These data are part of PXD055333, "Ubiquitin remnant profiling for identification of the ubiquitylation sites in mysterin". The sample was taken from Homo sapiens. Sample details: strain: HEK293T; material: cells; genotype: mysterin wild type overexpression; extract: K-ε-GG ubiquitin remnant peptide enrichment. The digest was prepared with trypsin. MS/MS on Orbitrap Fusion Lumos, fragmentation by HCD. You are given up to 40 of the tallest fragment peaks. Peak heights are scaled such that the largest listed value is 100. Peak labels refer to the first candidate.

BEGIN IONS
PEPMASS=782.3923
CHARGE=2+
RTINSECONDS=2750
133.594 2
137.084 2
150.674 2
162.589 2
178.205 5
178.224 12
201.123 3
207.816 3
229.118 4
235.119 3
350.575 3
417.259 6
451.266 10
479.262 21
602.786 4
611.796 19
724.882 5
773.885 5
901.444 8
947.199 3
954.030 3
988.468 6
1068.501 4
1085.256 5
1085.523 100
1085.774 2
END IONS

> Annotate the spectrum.
| m/z | ion |
|---|---|
| 417.259 | y2 +K(+114.04)R |
| 901.444 | y6 |
| 988.468 | y7 +S |
| 1085.523 | y8 +P |
| 611.796 | y9^2+ +H |
| 724.882 | y11^2+ +LL |
| 229.118 | b2 +DL |
| 479.262 | b4 +LH |
| 1068.501 | y8-17 |
| 602.786 | y9-18^2+ |
| 201.123 | a2 |
| 451.266 | a4 |
| 773.885 | precursor-17^2+ |
| 235.119 | HP internal |

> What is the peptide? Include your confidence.
DLLHPSPEEEK(+114.04)R (0.99)